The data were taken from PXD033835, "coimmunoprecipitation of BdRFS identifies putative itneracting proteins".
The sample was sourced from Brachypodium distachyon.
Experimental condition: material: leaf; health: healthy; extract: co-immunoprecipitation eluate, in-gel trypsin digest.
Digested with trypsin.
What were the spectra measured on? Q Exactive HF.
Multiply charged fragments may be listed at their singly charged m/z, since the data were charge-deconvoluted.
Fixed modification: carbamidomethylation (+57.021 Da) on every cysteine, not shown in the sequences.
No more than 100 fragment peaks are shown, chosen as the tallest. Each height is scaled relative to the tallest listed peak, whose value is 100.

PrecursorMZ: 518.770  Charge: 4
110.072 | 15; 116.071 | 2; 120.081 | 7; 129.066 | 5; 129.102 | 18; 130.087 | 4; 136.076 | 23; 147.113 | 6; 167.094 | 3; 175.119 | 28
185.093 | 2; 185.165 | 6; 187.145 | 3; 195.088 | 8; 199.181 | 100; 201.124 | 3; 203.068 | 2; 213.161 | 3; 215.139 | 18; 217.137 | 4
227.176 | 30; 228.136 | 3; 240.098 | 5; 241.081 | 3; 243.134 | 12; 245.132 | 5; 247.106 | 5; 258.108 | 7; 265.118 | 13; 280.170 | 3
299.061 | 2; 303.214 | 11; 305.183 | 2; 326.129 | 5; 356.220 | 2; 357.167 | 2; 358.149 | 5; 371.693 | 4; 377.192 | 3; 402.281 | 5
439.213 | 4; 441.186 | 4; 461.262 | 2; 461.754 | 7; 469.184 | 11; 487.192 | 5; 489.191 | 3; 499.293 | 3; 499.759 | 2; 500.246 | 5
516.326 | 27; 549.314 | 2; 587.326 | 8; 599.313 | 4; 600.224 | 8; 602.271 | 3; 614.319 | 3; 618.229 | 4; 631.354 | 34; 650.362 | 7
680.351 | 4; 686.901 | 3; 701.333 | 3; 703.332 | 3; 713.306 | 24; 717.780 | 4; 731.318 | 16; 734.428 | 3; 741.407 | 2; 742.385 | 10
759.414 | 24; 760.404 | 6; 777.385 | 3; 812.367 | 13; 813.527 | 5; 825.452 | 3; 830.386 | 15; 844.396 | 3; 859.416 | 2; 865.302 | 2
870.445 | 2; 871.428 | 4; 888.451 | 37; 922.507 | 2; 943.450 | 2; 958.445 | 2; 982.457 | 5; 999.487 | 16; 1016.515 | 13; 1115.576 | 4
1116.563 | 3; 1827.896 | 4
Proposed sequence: LLEYGHMLVQEQDNVKR
Reliability: 99%
Mods: none
Calculated monoisotopic mass: 2071.0521 Da
Share of listed intensity explained: 66%
Bond coverage: 14 of 16
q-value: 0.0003
Protein match: Ribulose bisphosphate carboxylase/oxygenase activase, chloroplastic (LOC100836073, I1IJ15)
Residues: 384-400
Taxon: Brachypodium distachyon
Annotation: a2 = 199.181 | y7 = 888.451 | y5 = 631.354 | b2 = 227.176 | y1 = 175.119 | y4 = 516.326 | y6 = 759.414 | imm Y = 136.076 | internal LE-CO = 215.139 | y8-NH3 = 999.487 | imm H = 110.072 | y8 = 1016.515 | internal LE = 243.134 | y2 = 303.214 | y6-NH3 = 742.385 | internal GH = 195.088 | internal QE = 258.108 | internal LV-CO = 185.165 | internal GHM = 326.129 | internal EYGH = 487.192 | internal YGH = 358.149 | y8-NH3(2+) = 500.246 | y3 = 402.281 | internal ML = 245.132 | internal QE-H2O = 240.098 | internal ML-CO = 217.137 | internal GHML = 439.213 | y15-H2O = 1827.896 | y7-NH3 = 871.428 | y9 = 1115.576 | y6-NH3(2+) = 371.693 | y11(2+) = 680.351 | y4-NH3 = 499.293 | internal GH-CO = 167.094 | internal VQ = 228.136 | internal YGHM = 489.191 | internal LV = 213.161 | y5-NH3 = 614.319 | b7 = 844.396 | y13(2+) = 777.385 | y8-H2O(2+) = 499.759 | y6-H2O = 741.407 | y7-H2O = 870.445 | b3 = 356.220